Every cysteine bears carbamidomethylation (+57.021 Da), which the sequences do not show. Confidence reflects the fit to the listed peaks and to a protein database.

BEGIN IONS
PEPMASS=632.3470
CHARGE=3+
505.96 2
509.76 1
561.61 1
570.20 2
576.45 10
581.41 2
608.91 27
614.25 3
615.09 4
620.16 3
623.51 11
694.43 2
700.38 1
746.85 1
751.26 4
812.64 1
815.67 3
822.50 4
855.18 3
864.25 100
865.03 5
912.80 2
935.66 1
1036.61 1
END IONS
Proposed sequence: APPETFIEPNKINTVPK (90%)
Modified residues: none
Chemical formula: C87H139N21O26
Calculated monoisotopic mass: 1894.0200 Da
Mass error: -0.4 ppm
Intensity explained: 77%
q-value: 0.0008
From protein: Ribonuclease J 1 (rnj1, Q99V09)
Taxon: Staphylococcus aureus
Order taken from the database: T5-E8, P9-K17
Assigned peaks:
  864.25 y15^2
  608.91 y16^3
  576.45 y15^3
  751.26 y13^2
  855.18 y15-H2O^2
  815.67 y14^2
  505.96 y9^2

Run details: Origin (species): Staphylococcus aureus subsp. aureus str. Newman. Experimental condition: strain: Newman; material: cells; medium: chemically defined medium without methionine; treatment: methionine addition after methionine deprivation; dose: 10 mM methionine. For digestion, trypsin was used. Fragment tolerance: 0.5 m/z.